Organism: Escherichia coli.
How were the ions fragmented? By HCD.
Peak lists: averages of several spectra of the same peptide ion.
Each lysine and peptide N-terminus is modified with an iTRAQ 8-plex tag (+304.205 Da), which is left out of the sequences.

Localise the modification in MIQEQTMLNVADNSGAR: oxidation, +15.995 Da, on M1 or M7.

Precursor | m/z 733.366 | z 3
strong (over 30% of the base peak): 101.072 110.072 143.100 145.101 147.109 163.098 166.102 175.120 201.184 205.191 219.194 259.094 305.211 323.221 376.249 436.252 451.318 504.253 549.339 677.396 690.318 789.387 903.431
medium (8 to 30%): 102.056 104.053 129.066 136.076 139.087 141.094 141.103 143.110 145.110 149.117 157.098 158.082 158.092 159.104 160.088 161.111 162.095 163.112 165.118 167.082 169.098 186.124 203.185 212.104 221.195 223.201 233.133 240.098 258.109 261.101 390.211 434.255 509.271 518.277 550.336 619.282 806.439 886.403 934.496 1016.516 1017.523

Site: M7. Peptide: MIQEQTM(ox)LNVADNSGAR. M7, not M1, is consistent with b1 at 436.252, b2 at 549.339 and b3 at 677.396.

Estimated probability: 99%
Marked peaks:
101.07	Imm-Q
102.06	Imm-E
104.05	Imm-M
158.09	y1-NH3
175.12	y1
305.21	whole tag
390.21	y4
436.25	b1
504.25	y5
549.34	b2
550.34	b2 isotope
619.28	y6
677.40	b3
690.32	y7
789.39	y8
806.44	b4
886.40	y9-NH3
903.43	y9
934.50	b5
1016.52	y10
1017.52	y10 isotope